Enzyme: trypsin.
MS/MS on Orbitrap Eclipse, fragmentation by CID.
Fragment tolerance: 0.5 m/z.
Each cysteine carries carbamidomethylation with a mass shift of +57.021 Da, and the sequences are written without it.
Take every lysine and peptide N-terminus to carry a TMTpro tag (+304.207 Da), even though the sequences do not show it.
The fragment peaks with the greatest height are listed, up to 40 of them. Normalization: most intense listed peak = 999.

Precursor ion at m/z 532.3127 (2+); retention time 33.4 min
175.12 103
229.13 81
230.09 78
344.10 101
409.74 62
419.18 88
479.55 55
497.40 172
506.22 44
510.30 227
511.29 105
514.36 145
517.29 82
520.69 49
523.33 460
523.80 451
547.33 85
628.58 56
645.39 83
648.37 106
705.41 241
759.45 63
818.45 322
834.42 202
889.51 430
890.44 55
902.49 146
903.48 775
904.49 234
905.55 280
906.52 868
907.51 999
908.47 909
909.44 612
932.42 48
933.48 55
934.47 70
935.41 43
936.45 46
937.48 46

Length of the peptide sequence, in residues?
The peptide has 7 residues.

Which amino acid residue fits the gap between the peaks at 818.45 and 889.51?
Taking the difference yields 71.06, in agreement with alanine (A), residue mass 71.04.

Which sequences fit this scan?
NQTGIAR
P(correct): 99%
Other contenders: none close

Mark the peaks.
y_1 at 175.12 | y_2-NH3 at 229.13 | b_1 at 419.18 | y_5 at 517.29 | precursor-H2O²⁺ at 523.33 | b_2 at 547.33 | y_6 at 645.39 | b_3 at 648.37 | b_4 at 705.41 | b_5 at 818.45 | b_6 at 889.51 | b_6 M+1 at 890.44

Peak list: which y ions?
y1, y5 and y6.

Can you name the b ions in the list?
b1, b2, b3, b4, b5 and b6.

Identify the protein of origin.
Sugar-binding domain-containing protein (J4032_23080, A0ABY3WT26), residues 208 to 214; the same sequence is also encoded elsewhere (other genes: 1).